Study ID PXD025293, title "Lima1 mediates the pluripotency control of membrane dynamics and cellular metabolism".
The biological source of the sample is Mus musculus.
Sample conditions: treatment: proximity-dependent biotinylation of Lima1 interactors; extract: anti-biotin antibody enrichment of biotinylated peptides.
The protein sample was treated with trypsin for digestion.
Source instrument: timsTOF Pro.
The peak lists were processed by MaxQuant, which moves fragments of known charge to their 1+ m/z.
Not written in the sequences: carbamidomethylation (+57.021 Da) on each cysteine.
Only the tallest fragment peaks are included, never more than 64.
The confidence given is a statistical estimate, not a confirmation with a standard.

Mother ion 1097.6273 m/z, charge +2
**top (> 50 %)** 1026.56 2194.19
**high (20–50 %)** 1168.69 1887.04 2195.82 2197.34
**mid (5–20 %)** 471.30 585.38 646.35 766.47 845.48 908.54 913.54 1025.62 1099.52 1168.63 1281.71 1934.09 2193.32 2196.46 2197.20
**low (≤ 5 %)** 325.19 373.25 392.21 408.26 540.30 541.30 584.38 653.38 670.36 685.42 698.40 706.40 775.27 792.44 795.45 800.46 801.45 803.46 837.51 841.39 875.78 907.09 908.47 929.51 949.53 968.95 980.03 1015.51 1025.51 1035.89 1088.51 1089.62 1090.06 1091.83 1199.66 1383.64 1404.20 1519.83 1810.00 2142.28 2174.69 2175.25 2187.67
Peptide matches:
  FLPLITDILAAPPSVGVDISR, 99%
Calculated monoisotopic mass: 2193.2409 Da | Precursor error: -0.4 ppm | Explained intensity: 39% | Bond coverage: 10 of 20 | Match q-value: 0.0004 | From protein: Katanin p80 WD40 repeat-containing subunit B1 (Katnb1, Q8BG40)
Peak assignments:
m/z 1026.56: y10
m/z 1168.69: b11
m/z 913.54: b8
m/z 1281.71: y13
m/z 1168.63: y12
m/z 1934.09: y19
m/z 646.35: y6
m/z 471.30: b4
m/z 653.38: internal-PLITDI
m/z 800.46: b7
m/z 685.42: b6
m/z 584.38: b5
m/z 540.30: internal-PLITD
m/z 929.51: y9